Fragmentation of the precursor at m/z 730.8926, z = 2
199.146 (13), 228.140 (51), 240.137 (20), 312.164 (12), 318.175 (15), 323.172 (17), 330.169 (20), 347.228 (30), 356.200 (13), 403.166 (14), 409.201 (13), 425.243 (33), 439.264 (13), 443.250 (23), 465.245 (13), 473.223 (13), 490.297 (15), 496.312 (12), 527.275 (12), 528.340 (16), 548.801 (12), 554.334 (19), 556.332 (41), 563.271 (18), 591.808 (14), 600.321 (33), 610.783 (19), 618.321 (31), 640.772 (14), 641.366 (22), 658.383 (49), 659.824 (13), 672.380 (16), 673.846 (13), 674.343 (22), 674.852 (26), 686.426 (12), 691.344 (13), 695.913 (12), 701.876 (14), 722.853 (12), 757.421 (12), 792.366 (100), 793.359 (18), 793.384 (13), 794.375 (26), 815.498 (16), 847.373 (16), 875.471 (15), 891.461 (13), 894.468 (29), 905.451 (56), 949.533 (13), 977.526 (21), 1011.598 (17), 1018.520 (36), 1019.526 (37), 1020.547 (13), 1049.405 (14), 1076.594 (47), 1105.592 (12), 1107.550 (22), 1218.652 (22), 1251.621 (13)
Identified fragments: 792.366 y6; 905.451 y7; 556.332 b5; 425.243 b4-18; 618.321 y5; 443.250 b4; 1218.652 y10; 330.169 b3; 528.340 a5
Ranking:
1. LESLLLC[Propionamide]TLNDR, 99%
Modified residues: propionamide on C7 | Theoretical neutral mass: 1459.7705 Da | Intensity explained: 25% | Cleavages seen: 6 of 11 | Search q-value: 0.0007 | Observed mass: 1459.771 Da

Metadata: The sample was taken from Homo sapiens. Peptides were produced with trypsin as the protease. These spectra were measured on timsTOF Pro.